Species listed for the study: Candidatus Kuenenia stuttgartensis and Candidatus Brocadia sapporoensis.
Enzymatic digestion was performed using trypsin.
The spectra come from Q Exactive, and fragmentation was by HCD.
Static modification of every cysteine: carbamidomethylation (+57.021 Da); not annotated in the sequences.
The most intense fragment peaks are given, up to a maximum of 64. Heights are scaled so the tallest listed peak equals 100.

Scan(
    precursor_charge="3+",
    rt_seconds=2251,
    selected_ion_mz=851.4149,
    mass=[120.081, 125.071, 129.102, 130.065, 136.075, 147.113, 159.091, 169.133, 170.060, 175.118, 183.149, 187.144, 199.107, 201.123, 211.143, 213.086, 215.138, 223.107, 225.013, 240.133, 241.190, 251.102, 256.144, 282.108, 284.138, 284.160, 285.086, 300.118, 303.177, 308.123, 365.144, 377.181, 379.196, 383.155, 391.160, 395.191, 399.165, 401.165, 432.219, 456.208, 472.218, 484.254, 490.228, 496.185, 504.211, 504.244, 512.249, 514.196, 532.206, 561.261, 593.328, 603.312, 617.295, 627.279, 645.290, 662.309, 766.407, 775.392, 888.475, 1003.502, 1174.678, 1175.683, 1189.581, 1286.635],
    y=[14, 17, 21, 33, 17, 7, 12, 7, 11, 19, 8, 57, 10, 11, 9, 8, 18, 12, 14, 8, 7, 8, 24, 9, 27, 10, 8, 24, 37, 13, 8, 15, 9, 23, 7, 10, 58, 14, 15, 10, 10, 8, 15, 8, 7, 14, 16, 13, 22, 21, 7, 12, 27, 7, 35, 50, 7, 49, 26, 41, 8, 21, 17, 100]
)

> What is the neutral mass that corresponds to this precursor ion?
A neutral mass of 2551.223 Da follows from (m/z − 1.00728) × 3.

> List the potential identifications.
TVSYGVPNSTM[+15.9949]IPWDILTEEQR 99%

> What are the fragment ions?
1286.64 (y_10); 399.17 (internal PWD); 662.31 (y_5); 775.39 (y_6); 1003.50 (y_8); 303.18 (y_2); 888.48 (y_7); 561.26 (y_4); 175.12 (y_1); 136.08 (Y immonium); 1189.58 (y_9); 512.25 (internal IPWD); 432.22 (y_3); 490.23 (b_5-H2O); 308.12 (internal SYG); 159.09 (W immonium); 201.12 (b_2); 379.20 (y_6-H2O++)